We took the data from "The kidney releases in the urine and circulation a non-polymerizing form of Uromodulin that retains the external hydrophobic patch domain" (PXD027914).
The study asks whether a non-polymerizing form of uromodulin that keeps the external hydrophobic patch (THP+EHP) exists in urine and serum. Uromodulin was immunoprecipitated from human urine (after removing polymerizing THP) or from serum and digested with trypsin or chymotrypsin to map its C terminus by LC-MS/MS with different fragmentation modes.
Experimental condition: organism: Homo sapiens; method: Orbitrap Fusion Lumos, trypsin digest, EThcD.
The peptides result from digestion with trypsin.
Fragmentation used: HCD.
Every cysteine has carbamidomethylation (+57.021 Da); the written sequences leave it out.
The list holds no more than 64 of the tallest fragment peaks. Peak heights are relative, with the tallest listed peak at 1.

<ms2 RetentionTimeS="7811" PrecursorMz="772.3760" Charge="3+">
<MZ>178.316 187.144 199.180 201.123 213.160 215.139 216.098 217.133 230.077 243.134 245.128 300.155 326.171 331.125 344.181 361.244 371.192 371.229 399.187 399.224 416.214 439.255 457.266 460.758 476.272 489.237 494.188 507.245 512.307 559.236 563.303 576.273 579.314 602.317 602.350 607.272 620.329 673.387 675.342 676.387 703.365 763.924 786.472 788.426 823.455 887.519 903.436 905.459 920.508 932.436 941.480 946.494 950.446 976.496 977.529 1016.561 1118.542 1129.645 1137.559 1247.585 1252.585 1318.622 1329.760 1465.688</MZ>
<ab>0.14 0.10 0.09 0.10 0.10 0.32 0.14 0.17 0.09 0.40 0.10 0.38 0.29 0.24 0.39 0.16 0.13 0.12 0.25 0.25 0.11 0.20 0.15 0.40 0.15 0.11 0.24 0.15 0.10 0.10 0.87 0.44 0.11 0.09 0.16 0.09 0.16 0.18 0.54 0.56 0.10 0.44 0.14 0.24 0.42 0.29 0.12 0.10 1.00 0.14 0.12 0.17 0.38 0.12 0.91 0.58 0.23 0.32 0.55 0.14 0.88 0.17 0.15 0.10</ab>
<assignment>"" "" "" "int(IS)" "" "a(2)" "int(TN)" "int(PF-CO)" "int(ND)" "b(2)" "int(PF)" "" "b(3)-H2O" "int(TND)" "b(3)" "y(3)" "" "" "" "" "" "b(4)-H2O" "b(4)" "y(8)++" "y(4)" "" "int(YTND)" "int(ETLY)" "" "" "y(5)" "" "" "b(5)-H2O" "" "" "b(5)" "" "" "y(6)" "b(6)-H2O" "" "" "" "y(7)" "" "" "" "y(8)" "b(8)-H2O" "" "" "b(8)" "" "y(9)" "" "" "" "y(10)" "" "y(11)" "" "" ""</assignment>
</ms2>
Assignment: IETLYTNDIDCGPFISDTLK (tentative) or LETLYTNDIDCGPFISDTLK (tentative)
Mass alone cannot separate the I and L versions.